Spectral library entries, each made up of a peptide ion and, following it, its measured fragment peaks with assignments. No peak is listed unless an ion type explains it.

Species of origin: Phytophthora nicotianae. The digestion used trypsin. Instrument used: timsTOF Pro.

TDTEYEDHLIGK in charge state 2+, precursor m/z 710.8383
429.167 : 4 <b(4)-H2O>
430.304 : 4 <y(4)>
651.313 : 7 <y(11)-H2O++>
682.392 : 4 <y(6)>
811.439 : 5 <y(7)>
973.359 : 2 <b(8)-H2O>
974.504 : 13 <y(8)>
991.368 : 4 <b(8)>
1085.529 : 1 <y(9)-H2O>
1103.545 : 7 <y(9)>
1204.585 : 9 <y(10)>
1217.542 : 5 <b(10)>
1319.619 : 2 <y(11)>
1420.673 : 100 <precursor>
Match confidence: high, 99%

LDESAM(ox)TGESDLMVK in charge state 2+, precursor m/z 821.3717
377.224 : 2 <y(3)>
445.191 : 1 <b(4)>
498.226 : 2 <b(5)-H2O>
516.232 : 1 <b(5)>
663.273 : 4 <b(6)>
692.371 : 3 <y(6)>
698.311 : 2 <y(13)-H2O++>
736.321 : 1 <a(7)>
764.321 : 2 <b(7)>
878.430 : 9 <y(8)>
950.382 : 1 <b(9)>
979.478 : 9 <y(9)>
1126.512 : 8 <y(10)>
1197.555 : 6 <y(11)>
1265.534 : 2 <b(12)>
1284.589 : 4 <y(12)>
1396.574 : 1 <b(13)>
1413.619 : 8 <y(13)>
1510.624 : 2 <y(14)-H2O>
1641.740 : 100 <precursor>
Match confidence: high, 99%

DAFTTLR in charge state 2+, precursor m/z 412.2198
271.180 : 2 <y(2)-NH3>
319.189 : 1 <y(5)++>
371.245 : 2 <y(3)-H2O>
372.231 : 6 <y(3)-NH3>
389.252 : 18 <y(3)>
472.296 : 15 <y(4)-H2O>
490.302 : 78 <y(4)>
619.360 : 15 <y(5)-H2O>
637.369 : 100 <y(5)>
690.403 : 2 <y(6)-H2O>
708.400 : 2 <y(6)>
Match confidence: fairly high, 95%

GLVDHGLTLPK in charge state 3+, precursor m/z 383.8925
244.169 : 42 <y(2)>
357.256 : 11 <y(3)>
458.309 : 8 <y(4)>
571.389 : 8 <y(5)>
579.289 : 15 <b(6)>
628.407 : 99 <y(6)>
765.462 : 62 <y(7)>
775.429 : 14 <b(8)-H2O>
880.496 : 100 <y(8)>
961.565 : 12 <y(9)-H2O>
Match confidence: high, 99%

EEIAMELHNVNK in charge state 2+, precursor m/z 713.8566
372.176 : 2 <b(3)>
443.215 : 2 <b(4)>
474.269 : 4 <y(4)>
584.818 : 2 <y(10)++>
611.321 : 2 <y(5)>
685.296 : 1 <b(6)-H2O>
724.413 : 6 <y(6)>
853.452 : 9 <y(7)>
953.440 : 2 <b(8)>
984.504 : 7 <y(8)>
1037.506 : 1 <y(9)-H2O>
1055.534 : 13 <y(9)>
1168.595 : 9 <y(10)>
1297.663 : 2 <y(11)>
1426.706 : 100 <precursor>
Match confidence: high, 99%

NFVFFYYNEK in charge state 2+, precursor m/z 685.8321
262.119 : 3 <b(2)>
361.192 : 14 <b(3)>
553.265 : 15 <y(4)>
716.330 : 26 <y(5)>
863.397 : 36 <y(6)>
1010.465 : 100 <y(7)>
1109.535 : 33 <y(8)>
Match confidence: high, 99%